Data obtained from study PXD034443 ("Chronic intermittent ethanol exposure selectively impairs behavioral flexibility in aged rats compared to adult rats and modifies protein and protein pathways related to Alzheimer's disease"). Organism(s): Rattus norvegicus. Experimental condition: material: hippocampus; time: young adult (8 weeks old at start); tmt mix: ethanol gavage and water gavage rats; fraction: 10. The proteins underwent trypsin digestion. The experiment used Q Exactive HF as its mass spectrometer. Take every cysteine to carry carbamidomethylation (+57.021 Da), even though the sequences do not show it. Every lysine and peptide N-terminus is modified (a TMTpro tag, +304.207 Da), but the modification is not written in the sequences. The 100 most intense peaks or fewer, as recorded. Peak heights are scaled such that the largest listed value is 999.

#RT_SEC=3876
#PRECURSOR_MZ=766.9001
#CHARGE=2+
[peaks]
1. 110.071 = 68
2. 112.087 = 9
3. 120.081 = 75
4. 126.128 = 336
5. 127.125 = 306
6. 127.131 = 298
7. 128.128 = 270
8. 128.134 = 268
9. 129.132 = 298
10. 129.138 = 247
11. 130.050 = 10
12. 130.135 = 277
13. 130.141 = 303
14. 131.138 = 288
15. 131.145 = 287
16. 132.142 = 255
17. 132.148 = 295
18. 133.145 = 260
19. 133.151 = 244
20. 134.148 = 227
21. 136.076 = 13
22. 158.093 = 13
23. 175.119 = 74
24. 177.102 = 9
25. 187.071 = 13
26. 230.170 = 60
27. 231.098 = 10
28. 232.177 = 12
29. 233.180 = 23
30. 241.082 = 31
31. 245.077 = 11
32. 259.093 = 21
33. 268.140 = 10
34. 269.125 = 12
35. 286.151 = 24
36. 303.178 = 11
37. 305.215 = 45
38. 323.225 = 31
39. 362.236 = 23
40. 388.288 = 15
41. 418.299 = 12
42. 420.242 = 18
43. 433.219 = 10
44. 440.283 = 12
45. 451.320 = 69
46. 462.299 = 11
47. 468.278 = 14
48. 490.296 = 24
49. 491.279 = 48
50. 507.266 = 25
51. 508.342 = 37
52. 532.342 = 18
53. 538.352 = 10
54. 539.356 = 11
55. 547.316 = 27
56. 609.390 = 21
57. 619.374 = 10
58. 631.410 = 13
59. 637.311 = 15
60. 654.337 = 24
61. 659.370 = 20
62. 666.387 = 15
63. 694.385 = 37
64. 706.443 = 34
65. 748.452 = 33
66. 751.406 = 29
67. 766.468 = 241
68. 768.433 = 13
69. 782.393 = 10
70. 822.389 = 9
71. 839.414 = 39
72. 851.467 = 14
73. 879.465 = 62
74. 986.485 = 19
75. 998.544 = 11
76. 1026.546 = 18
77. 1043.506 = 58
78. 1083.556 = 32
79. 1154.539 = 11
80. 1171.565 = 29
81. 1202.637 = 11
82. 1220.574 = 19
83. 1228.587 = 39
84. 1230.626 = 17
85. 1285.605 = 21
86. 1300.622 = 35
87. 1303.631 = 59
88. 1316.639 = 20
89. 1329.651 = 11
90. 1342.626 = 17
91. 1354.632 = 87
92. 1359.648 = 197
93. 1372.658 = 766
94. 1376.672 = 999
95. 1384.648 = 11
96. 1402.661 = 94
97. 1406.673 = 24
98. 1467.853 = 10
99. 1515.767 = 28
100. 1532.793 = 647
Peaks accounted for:
* 175.119 = y1 +R
* 303.178 = y2 +Q
* 507.266 = y4 +GF
* 654.337 = y5 +F
* 782.393 = y6 +Q
* 839.414 = y7 +G
* 986.485 = y8 +F
* 1043.506 = y9 +G
* 1171.565 = y10 +Q
* 362.236 = b1 +G
* 490.296 = b2 +Q
* 547.316 = b3 +G
* 694.385 = b4 +F
* 751.406 = b5 +G
* 879.465 = b6 +Q
* 1083.556 = b8 +FG
* 1230.626 = b9 +F
* 158.093 = y1-NH3
* 286.151 = y2-NH3
* 433.219 = y3-NH3
* 637.311 = y5-NH3
* 822.389 = y7-NH3
* 1154.539 = y10-NH3
* 462.299 = a2
* 666.387 = a4
* 851.467 = a6
* 1532.793 = parent
* 112.087 = imm. R-NH3
* 120.081 = imm. F
* 305.215 = intact tag
* 126.128 = reporter ion
* 127.125 = reporter ion
* 127.131 = reporter ion
* 128.128 = reporter ion
* 128.134 = reporter ion
* 129.132 = reporter ion
* 129.138 = reporter ion
* 130.135 = reporter ion
* 130.141 = reporter ion
* 131.138 = reporter ion
* 131.145 = reporter ion
* 132.142 = reporter ion
* 132.148 = reporter ion
* 133.145 = reporter ion
* 133.151 = reporter ion
* 134.148 = reporter ion
Peptide call: GQGFGQFGFQR, high
Modified residues: only the fixed ones; Monoisotopic mass: 1531.7857 Da; Error: -0.0 ppm; Bond coverage: 10 of 10; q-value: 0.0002; Measured neutral mass: 1531.786 Da; Order taken from the database: none